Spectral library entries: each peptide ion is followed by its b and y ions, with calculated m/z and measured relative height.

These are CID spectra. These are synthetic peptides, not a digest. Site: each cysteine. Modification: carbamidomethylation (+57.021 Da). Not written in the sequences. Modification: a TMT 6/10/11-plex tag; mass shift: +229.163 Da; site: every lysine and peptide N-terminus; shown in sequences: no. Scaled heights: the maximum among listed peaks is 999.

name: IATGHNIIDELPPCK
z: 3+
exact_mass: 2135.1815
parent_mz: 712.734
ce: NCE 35
ms2:
  317.183: 40  # y3^2
  365.710: 320  # y4^2
  376.276: 40  # y1
  412.235: 80  # b6^2
  422.252: 10  # y5^2
  468.777: 130  # b7^2
  525.319: 120  # b8^2
  536.306: 50  # y2
  572.361: 20  # b4
  582.832: 240  # b9^2
  633.359: 120  # y3
  647.354: 999  # b10^2
  657.370: 20  # y9^2
  730.412: 999  # y4
  752.422: 80  # b12^2
  843.496: 50  # y5
  880.964: 10  # b14^2
  897.474: 10  # y14^2
  936.546: 20  # b7
  972.539: 20  # y6
  1049.630: 10  # b8
  1087.566: 20  # y7
  1200.650: 10  # y8
  1406.784: 140  # b11

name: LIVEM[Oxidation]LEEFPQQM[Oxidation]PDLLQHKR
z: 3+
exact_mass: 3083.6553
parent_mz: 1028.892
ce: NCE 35
ms2:
  456.338: 250  # b2
  512.335: 999  # y6^2
  618.375: 250  # y8^2
  868.477: 999  # y12^2
  910.578: 500  # y5
  942.012: 500  # y13^2
  1006.533: 749  # y14^2
  1073.611: 250  # b7
  1138.689: 250  # y7
  1201.114: 500  # y17^2
  1202.654: 500  # b8
  1235.742: 250  # y8
  1265.635: 250  # y18^2
  1349.722: 749  # b9

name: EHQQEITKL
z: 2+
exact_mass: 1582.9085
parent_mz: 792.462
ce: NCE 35
ms2:
  359.213: 220  # b1
  376.698: 20  # b4^2
  441.219: 10  # b5^2
  489.360: 150  # y2
  496.272: 220  # b2
  497.761: 30  # b6^2
  544.829: 10  # y7^2
  548.285: 40  # b7^2
  590.407: 350  # y3
  613.359: 230  # y8^2
  624.330: 210  # b3
  703.492: 280  # y4
  726.914: 999  # b8^2
  752.389: 150  # b4
  832.534: 190  # y5
  881.431: 290  # b5
  960.593: 290  # y6
  994.516: 230  # b6
  1088.651: 210  # y7
  1095.563: 80  # b7
  1225.710: 280  # y8

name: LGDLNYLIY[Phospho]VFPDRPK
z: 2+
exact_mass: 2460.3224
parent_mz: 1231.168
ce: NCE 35
ms2:
  376.276: 120  # y1
  400.276: 60  # b2
  473.328: 250  # y2
  515.303: 739  # b3
  628.387: 190  # b4
  629.430: 999  # y3
  665.842: 20  # y8^2
  722.384: 50  # y9^2
  742.430: 350  # b5
  744.457: 110  # y4
  778.926: 40  # y10^2
  841.509: 949  # y5
  860.457: 130  # y11^2
  905.493: 450  # b6
  917.479: 120  # y12^2
  974.021: 190  # y13^2
  988.578: 669  # y6
  995.008: 230  # b14^2
  1018.577: 629  # b7
  1031.534: 90  # y14^2
  1043.534: 240  # b15^2
  1060.045: 130  # y15^2
  1087.646: 440  # y7
  1131.661: 889  # b8
  1330.676: 470  # y8
  1374.691: 330  # b9
  1443.760: 200  # y9
  1473.759: 519  # b10
  1556.844: 310  # y10
  1620.828: 619  # b11
  1717.880: 60  # b12
  1719.907: 170  # y11
  1832.907: 679  # b13
  1833.950: 480  # y12
  1947.034: 400  # y13
  1989.008: 50  # b14

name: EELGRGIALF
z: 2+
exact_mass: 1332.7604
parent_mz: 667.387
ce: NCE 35
ms2:
  279.170: 70  # y2
  359.213: 250  # b1
  407.735: 330  # b5^2
  436.245: 170  # b6^2
  463.292: 30  # y4
  488.255: 460  # b2
  492.787: 330  # b7^2
  520.313: 90  # y5
  528.306: 829  # b8^2
  584.848: 999  # b9^2
  601.339: 180  # b3
  658.361: 509  # b4
  676.414: 60  # y6
  733.436: 160  # y7
  814.462: 90  # b5
  846.520: 440  # y8
  871.484: 20  # b6
  975.562: 280  # y9
  984.568: 60  # b7
  1055.605: 150  # b8
  1168.689: 40  # b9

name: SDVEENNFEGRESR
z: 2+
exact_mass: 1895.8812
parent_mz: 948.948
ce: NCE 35
ms2:
  317.202: 20  # b1
  391.194: 40  # y3
  432.229: 370  # b2
  531.298: 70  # b3
  547.295: 10  # y4
  554.760: 30  # y9^2
  604.316: 300  # y5
  619.281: 60  # y10^2
  660.340: 300  # b4
  683.803: 10  # y11^2
  733.359: 999  # y6
  753.855: 20  # b11^2
  789.383: 240  # b5
  790.850: 110  # y13^2
  818.376: 40  # b12^2
  861.892: 210  # b13^2
  880.427: 60  # y7
  903.426: 130  # b6
  994.470: 30  # y8
  1017.469: 60  # b7
  1108.513: 180  # y9
  1164.537: 50  # b8
  1237.556: 170  # y10
  1293.580: 390  # b9
  1350.601: 30  # b10
  1366.598: 20  # y11
  1465.667: 260  # y12
  1506.702: 40  # b11
  1580.694: 10  # y13
  1635.745: 200  # b12
  1722.777: 80  # b13

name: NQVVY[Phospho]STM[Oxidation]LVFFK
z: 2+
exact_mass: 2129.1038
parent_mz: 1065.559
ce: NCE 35
ms2:
  344.213: 80  # b1
  376.276: 270  # y1
  472.272: 320  # b2
  523.344: 260  # y2
  571.340: 350  # b3
  670.413: 999  # y3
  769.481: 270  # y4
  780.393: 30  # y10^2
  829.927: 30  # y11^2
  882.565: 180  # y5
  893.956: 20  # y12^2
  913.438: 200  # b5
  1000.470: 120  # b6
  1029.600: 160  # y6
  1101.518: 40  # b7
  1130.648: 80  # y7
  1217.680: 130  # y8
  1248.553: 60  # b8
  1361.637: 140  # b9
  1460.710: 539  # y9
  1559.778: 200  # y10
  1607.774: 130  # b11
  1658.847: 120  # y11
  1754.843: 100  # b12
  1786.905: 10  # y12

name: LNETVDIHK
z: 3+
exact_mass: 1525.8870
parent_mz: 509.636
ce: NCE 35
ms2:
  188.642: 10  # y1^2
  257.171: 789  # y2^2
  313.713: 939  # y3^2
  343.254: 20  # b1
  371.226: 180  # y4^2
  376.276: 999  # y1
  420.761: 40  # y5^2
  457.297: 30  # b2
  471.285: 120  # y6^2
  513.335: 70  # y2
  576.317: 240  # b8^2
  586.340: 170  # b3
  592.827: 20  # y8^2
  626.419: 80  # y3
  687.387: 250  # b4
  741.446: 120  # y4
  786.456: 110  # b5
  840.514: 10  # y5
  901.483: 929  # b6
  1014.567: 270  # b7

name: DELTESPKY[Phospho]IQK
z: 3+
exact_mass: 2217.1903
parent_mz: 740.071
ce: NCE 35
ms2:
  345.197: 130  # b1
  376.276: 130  # y1
  474.240: 130  # b2
  504.334: 90  # y2
  587.324: 120  # b3
  609.357: 90  # y5^2
  617.418: 240  # y3
  657.883: 480  # y6^2
  679.882: 90  # b8^2
  688.371: 200  # b4
  701.399: 999  # y7^2
  801.397: 130  # b9^2
  816.444: 100  # y9^2
  817.414: 340  # b5
  857.939: 150  # b10^2
  860.448: 50  # y4
  872.986: 180  # y10^2
  904.446: 190  # b6
  921.968: 170  # b11^2
  937.507: 80  # y11^2
  1001.499: 10  # b7
  1217.706: 10  # y5